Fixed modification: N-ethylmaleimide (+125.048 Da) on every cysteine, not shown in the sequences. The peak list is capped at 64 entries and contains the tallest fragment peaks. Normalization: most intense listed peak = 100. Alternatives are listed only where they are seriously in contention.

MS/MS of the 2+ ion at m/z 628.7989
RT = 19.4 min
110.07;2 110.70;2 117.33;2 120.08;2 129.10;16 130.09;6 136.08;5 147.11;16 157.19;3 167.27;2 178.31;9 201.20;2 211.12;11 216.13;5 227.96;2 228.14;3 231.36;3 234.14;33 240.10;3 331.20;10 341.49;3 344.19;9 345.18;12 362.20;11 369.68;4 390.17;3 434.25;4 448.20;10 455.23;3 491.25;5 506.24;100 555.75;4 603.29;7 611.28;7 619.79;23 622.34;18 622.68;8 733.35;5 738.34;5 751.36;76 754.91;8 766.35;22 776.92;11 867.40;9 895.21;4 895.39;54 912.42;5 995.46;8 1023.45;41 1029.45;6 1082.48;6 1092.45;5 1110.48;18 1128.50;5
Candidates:
  ARYDPYEQSK [99%]
PTMs: none
Molecular formula: C55H81N15O19
Calculated monoisotopic mass: 1255.5833 Da
Intensity explained: 78%
Bonds covered: 7 of 9
Precursor neutral mass: 1255.583 Da
Order not shown by the fragments: A1-R2, Y3-D4
Annotation:
129.10 → y1-18
130.09 → y1-17
136.08 → Y immonium
147.11 → y1
211.12 → b2-17
216.13 → y2-18
228.14 → b2
234.14 → y2
344.19 → y3-18
345.18 → y3-17
362.20 → y3
448.20 → b7^2
491.25 → y4
506.24 → b4
555.75 → b9^2
603.29 → b5
619.79 → precursor-18^2
733.35 → y6-18
751.36 → y6
766.35 → b6
867.40 → a7
895.39 → b7
995.46 → a8
1023.45 → b8
1029.45 → y8
1110.48 → b9

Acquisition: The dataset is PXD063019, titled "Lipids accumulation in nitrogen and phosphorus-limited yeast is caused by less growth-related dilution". The study's record names Yarrowia lipolytica and Rhodotorula toruloides. Sample conditions: strain: IFO0880; material: cells; method: label-free data-dependent acquisition, Orbitrap Fusion Lumos. The proteins underwent trypsin digestion. Fragmentation type: HCD.